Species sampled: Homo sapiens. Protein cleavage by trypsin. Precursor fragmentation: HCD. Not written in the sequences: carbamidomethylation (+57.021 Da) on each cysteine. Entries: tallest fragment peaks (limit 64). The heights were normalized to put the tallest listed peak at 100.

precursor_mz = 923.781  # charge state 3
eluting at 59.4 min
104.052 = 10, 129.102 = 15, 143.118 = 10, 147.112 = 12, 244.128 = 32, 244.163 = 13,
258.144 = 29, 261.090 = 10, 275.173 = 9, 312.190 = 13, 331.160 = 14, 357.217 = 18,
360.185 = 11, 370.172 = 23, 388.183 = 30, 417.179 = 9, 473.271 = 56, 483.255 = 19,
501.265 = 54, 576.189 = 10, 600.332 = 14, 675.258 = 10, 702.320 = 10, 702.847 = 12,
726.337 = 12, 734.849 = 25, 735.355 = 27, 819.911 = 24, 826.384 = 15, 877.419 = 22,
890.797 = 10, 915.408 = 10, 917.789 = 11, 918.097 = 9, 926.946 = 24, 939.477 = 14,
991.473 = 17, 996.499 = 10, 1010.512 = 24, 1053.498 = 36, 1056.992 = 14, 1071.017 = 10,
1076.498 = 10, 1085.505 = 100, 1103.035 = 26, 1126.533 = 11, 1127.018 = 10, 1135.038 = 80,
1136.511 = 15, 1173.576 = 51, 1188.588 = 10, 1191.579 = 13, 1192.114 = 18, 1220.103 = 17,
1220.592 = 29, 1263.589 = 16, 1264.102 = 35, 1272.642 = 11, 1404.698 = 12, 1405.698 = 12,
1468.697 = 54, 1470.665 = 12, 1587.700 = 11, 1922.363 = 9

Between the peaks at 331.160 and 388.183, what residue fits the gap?
The two peaks differ by 57.023; this matches glycine (G), residue mass 57.021.

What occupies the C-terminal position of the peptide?
K (lysine).

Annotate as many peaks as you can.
{"1085.505": "y(19)^2", "1135.038": "y(20)^2", "473.271": "a(6)", "501.265": "b(6)", "1468.697": "y(12)", "1053.498": "b(21)^2", "244.128": "b(3)", "388.183": "b(5)", "258.144": "y(2)-NH3", "735.355": "y(12)^2 13C", "1103.035": "y(20)-CH4SO^2", "734.849": "y(12)^2", "819.911": "y(14)^2", "926.946": "y(16)^2", "370.172": "b(5)-H2O", "877.419": "y(15)^2", "483.255": "b(6)-H2O", "991.473": "y(17)^2", "1220.103": "y(22)^2", "1263.589": "y(23)^2", "129.102": "y(1)-H2O", "600.332": "b(7)", "1056.992": "y(18)^2", "331.160": "b(4)", "1191.579": "y(21)^2", "726.337": "y(12)-NH3^2", "1405.698": "y(12)-CH4SO 13C", "147.112": "y(1)", "1404.698": "y(12)-CH4SO", "917.789": "precursor-H2O^3", "360.185": "a(5)", "1126.533": "y(20)-NH3^2", "1076.498": "y(19)-H2O^2", "261.090": "int ME", "104.052": "immonium M", "275.173": "y(2)", "417.179": "int VGME", "918.097": "precursor-NH3^3"}

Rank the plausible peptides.
SGVSGIVGMEVDGLPFHNTHAEM[+15.9949]IQK - 99%

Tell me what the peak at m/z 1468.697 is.
Ion: y(12). m/z: 1468.697. Corresponds to the last 12 residues (PFHNTHAEMIQK), charge 1+.

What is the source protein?
D-glutamate cyclase, mitochondrial (DGLUCY, Q7Z3D6), residues 582 to 607.

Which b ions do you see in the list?
b3, b4, b5, b6, b7 and b21.

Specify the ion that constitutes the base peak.
m/z 1085.505: y(19)^2, the last 19 residues (GMEVDGLPFHNTHAEMIQK), charge 2+.